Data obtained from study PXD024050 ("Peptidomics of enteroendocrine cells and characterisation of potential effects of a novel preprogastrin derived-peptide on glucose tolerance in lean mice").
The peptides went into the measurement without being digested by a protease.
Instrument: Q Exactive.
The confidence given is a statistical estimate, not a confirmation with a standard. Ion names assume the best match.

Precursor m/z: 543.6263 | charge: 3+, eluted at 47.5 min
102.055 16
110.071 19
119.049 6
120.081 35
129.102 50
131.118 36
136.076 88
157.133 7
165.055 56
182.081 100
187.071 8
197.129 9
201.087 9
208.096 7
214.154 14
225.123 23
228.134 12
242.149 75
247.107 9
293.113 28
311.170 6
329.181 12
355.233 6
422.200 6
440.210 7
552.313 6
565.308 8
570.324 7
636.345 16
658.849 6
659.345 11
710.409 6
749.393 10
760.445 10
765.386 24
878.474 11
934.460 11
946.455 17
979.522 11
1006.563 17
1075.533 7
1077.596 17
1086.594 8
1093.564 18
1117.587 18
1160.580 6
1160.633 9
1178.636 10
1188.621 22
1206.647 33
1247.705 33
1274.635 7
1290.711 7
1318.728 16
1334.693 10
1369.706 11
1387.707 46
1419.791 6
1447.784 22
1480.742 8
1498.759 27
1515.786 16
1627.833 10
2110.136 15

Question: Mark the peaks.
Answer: 182.081: y1; 946.455: y8; 1160.580: y10; 1274.635: y11; 1387.707: y12; 1515.786: y13; 242.149: b2; 355.233: b3; 570.324: b5; 1247.705: b11; 1318.728: b12; 1447.784: b13; 293.113: y2-H2O; 1369.706: y12-H2O; 1498.759: y13-NH3; 749.393: y13-H2O^2+; 225.123: b2-NH3; 552.313: b5-H2O; 214.154: a2; 1419.791: a13; 187.071: int(DA); 201.087: int(AE); 228.134: int(LN); 311.170: int(LNT-H2O); 329.181: int(LNT); 102.055: immonium E; 110.071: immonium H; 136.076: immonium Y

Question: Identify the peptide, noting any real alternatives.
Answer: IQLNTIAKHIDAEY
Estimated confidence: 99%

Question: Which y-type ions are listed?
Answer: y1, y8, y10, y11, y12 and y13.

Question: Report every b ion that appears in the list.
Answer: b2, b3, b5, b11, b12 and b13.

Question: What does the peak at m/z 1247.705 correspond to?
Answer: m/z 1247.705 represents b11, namely the first 11 residues (IQLNTIAKHID), charge 1+.